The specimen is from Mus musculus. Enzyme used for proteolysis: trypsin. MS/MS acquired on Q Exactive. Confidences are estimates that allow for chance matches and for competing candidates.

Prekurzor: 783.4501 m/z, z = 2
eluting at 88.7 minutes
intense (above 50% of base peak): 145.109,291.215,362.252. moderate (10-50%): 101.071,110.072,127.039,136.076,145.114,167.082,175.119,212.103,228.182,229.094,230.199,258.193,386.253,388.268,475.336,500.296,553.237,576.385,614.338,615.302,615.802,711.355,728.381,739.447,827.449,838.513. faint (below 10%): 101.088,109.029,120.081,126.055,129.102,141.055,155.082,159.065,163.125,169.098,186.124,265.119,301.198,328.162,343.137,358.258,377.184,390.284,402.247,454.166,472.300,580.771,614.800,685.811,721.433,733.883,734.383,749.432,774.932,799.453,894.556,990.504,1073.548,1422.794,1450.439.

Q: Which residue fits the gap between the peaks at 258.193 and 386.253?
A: Measured gap 128.060 versus residue mass 128.059: a match to glutamine (Q).

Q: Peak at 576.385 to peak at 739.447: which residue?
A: The gap is 163.062, which matches tyrosine (Y), residue mass 163.063.

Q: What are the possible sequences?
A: (+144.10)-LQNNNVYTIAK(+144.10)
Confidence: 99%

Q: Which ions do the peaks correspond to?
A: [(291.215, "y1"), (362.252, "y2"), (475.336, "y3"), (576.385, "y4"), (739.447, "y5"), (838.513, "y6"), (258.193, "b1"), (386.253, "b2"), (500.296, "b3"), (614.338, "b4"), (728.381, "b5"), (827.449, "b6"), (990.504, "b7"), (721.433, "y5-H2O"), (711.355, "b5-NH3"), (1073.548, "b8-H2O"), (230.199, "a1"), (358.258, "a2"), (472.300, "a3"), (799.453, "a6"), (774.932, "prec-NH3++"), (229.094, "int(NN)"), (265.119, "int(YT)"), (328.162, "int(NNV)"), (343.137, "int(NNN)"), (377.184, "int(NVY)"), (101.071, "Imm-Q"), (136.076, "Imm-Y"), (145.109, "tag ion")]

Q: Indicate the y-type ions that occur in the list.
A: y1, y2, y3, y4, y5 and y6.